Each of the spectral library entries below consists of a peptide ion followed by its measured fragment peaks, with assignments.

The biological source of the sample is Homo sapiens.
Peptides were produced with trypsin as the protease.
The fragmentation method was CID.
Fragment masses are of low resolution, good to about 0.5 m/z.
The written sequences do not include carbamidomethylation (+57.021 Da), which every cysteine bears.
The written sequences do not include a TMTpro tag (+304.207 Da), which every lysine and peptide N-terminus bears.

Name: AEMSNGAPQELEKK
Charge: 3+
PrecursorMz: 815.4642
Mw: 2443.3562
masses: [1481.1,1480.1,1476.0,1470.0,1468.9,1226.8,1179.7,1146.3,1145.5,1144.6,1143.5,1142.6,1136.9,1135.9,1134.9,1134.0,1126.9,1126.0,1109.2,1108.3,1107.0,1070.9,1062.3,1035.4,1026.7,1012.8,997.8,983.8,971.3,970.4,968.9,967.7,966.6,965.6,937.6,905.4,894.5,883.7,853.4,839.5,837.5,806.6,803.9,800.3,799.5,796.4,794.7,791.7,783.6,776.3,741.3,740.6,731.8,724.4,723.4,662.5,636.4,627.9,563.4,507.1,505.4,451.4,442.4,376.3]
heights: [0.06,0.08,0.09,0.08,0.04,0.05,0.05,0.22,1.00,0.64,0.57,0.78,0.18,0.21,0.08,0.13,0.05,0.05,0.05,0.19,0.16,0.05,0.04,0.14,0.06,0.09,0.23,0.04,0.09,0.10,0.11,0.04,0.07,0.49,0.09,0.14,0.08,0.07,0.06,0.05,0.07,0.10,0.13,0.05,0.04,0.05,0.04,0.05,0.10,0.07,0.15,0.66,0.05,0.04,0.10,0.05,0.10,0.07,0.10,0.05,0.11,0.27,0.10,0.05]
assignment: ["y7 13C","y7",null,null,null,null,null,null,null,null,null,null,null,null,null,null,null,"y4",null,null,null,null,null,"y13^2",null,"y3","b13^2",null,null,"y12^2",null,null,"b7 13C","b7",null,"y11^2","b6","y2",null,null,"b5",null,null,null,null,null,null,null,null,"y8^2",null,"y7^2",null,"b4 13C","b4",null,"b3","y5^2","y4^2","y3^2","b2","y1","y2^2","b1"]
Conf.: 99%

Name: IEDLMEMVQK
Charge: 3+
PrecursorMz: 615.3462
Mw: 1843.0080
masses: [1266.8,1265.8,1167.7,1166.7,1036.7,1035.6,1034.7,906.7,809.4,776.7,775.5,735.0,697.0,688.3,679.6,678.5,677.6,662.4,661.4,660.6,652.1,639.0,634.4,633.4,609.4,606.0,603.9,603.2,597.5,584.9,583.9,583.2,582.4,581.2,580.4,579.4,578.8,577.6,563.3,562.4,561.3,535.4,524.2,518.5,517.7,516.2,509.4,470.0,461.2,453.9,452.3,451.4,450.3,433.3,405.3,396.9,388.3,340.7,339.9,305.3,290.2,281.7,261.1,228.1]
heights: [0.02,0.04,0.04,0.10,0.12,0.26,0.02,0.05,0.02,0.03,0.10,0.02,0.06,0.02,0.01,0.11,0.02,0.02,0.02,0.02,0.01,0.02,0.03,1.00,0.05,0.02,0.03,0.05,0.02,0.04,0.71,0.02,0.02,0.01,0.11,0.86,0.05,0.02,0.02,0.10,0.03,0.02,0.01,0.78,0.07,0.01,0.02,0.02,0.02,0.21,0.06,0.49,0.04,0.01,0.07,0.02,0.03,0.01,0.10,0.01,0.10,0.05,0.03,0.02]
assignment: ["b8 13C","b8","b7 13C","b7","b6 13C","b6",null,"b5",null,null,"b4",null,null,null,"y3 13C","y3",null,null,"y3-NH3",null,null,null,null,"b8^2","prec-H2O^3",null,null,null,null,null,"b7^2",null,null,null,"y2 13C","y2",null,null,"y2-NH3 13C","y2-NH3","y2-H2O","y6^2",null,"b6^2",null,null,"b6-H2O^2",null,null,"b5^2","y1 13C","y1",null,null,"y4^2",null,null,null,"y3^2",null,"y2^2",null,null,null]
Conf.: 99%

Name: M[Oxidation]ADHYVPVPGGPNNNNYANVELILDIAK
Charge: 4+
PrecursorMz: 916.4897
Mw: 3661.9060
masses: [1797.9,1797.0,1796.0,1515.9,1515.2,1455.9,1454.8,1401.9,1401.1,1345.4,1344.5,1342.7,1341.6,1288.8,1288.0,1276.3,1233.7,1224.2,1223.5,1174.0,1116.8,1103.7,1084.7,1081.7,1081.0,1072.5,1071.9,1065.9,1048.8,1048.2,1043.8,1039.0,1037.7,1010.6,1005.1,999.3,972.3,942.6,934.6,929.1,897.6,896.8,891.1,885.2,863.6,859.1,816.1,751.6,750.6,732.6,635.5,618.5,617.5,603.6,557.8,537.4,523.3,522.4,519.4,469.9,455.5,452.3,451.4,388.3]
heights: [0.04,0.09,0.09,0.08,0.10,0.02,0.03,0.03,0.08,0.06,0.14,0.02,0.02,0.03,0.10,0.08,0.03,0.04,0.08,0.05,0.07,0.05,0.03,0.04,0.03,0.38,0.43,0.02,0.23,0.33,0.02,0.07,0.03,0.34,0.05,0.03,0.21,0.02,0.54,0.03,0.04,0.13,0.03,0.02,0.05,0.04,0.08,0.03,0.10,0.03,0.05,0.09,1.00,0.02,0.03,0.04,0.09,0.38,0.18,0.04,0.02,0.05,0.37,0.03]
assignment: [null,null,null,null,"b25^2",null,null,null,"b23^2",null,"b22^2",null,null,null,"b21^2",null,"b8",null,"b20^2",null,null,null,null,null,"b17^2","b17-H2O^2 or b17-NH3^2",null,null,null,null,null,null,"b6",null,null,null,null,"b15^2",null,null,null,null,null,null,"y5",null,null,"y4 13C","y4","y4-H2O","y3",null,"b8^2 or y3-H2O",null,null,null,null,"y2","b6^2","b5^2",null,null,"y1","b4^2"]
Conf.: 99%

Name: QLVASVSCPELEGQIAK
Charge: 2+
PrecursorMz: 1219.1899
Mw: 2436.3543
masses: [1987.3,1917.2,1916.1,1904.6,1903.7,1892.2,1803.1,1794.1,1793.1,1722.2,1637.0,1636.1,1635.1,1619.1,1618.1,1537.0,1536.0,1498.3,1489.0,1449.0,1412.5,1411.6,1410.7,1382.1,1375.9,1293.4,1289.9,1288.9,1197.9,1192.1,1187.4,1170.4,1165.0,1149.8,1132.8,1131.8,1130.7,1121.7,1117.6,1104.9,1076.7,1068.6,1067.4,1062.8,1028.3,989.7,954.2,949.7,941.1,902.7,885.8,884.7,821.6,820.6,803.6,785.6,716.6,645.5,635.5,617.5,546.4,522.4,451.4,433.3]
heights: [0.27,0.09,0.22,0.10,0.18,0.13,0.21,0.15,0.36,0.38,0.09,0.15,0.20,0.10,0.33,0.19,0.90,0.12,0.26,0.34,0.12,0.53,1.00,0.08,0.20,0.09,0.18,1.00,0.09,0.09,0.10,0.19,0.08,0.38,0.12,0.46,0.18,0.09,0.37,0.11,0.09,0.41,0.15,0.22,0.16,0.29,0.12,0.20,0.33,0.33,0.10,0.57,0.08,0.43,0.26,0.18,0.34,0.51,0.18,0.09,0.31,0.27,0.29,0.20]
assignment: ["b16 or y16-H2O","b15 13C","b15",null,null,"y15","b14","y14 13C","y14","y13",null,"y12 13C","y12","b12 13C","b12","y11 13C","y11",null,"b11","y10",null,null,null,null,"b10",null,"y9 13C","y9",null,null,null,null,null,"b8",null,"b8-H2O",null,null,null,null,null,null,null,"y7",null,"b7",null,"y6",null,"b6",null,"b6-H2O","y5 13C","y5","b5","b5-H2O","b4",null,"y3","a3 or y3-H2O","b2","y2","y1","b1"]
Conf.: 99%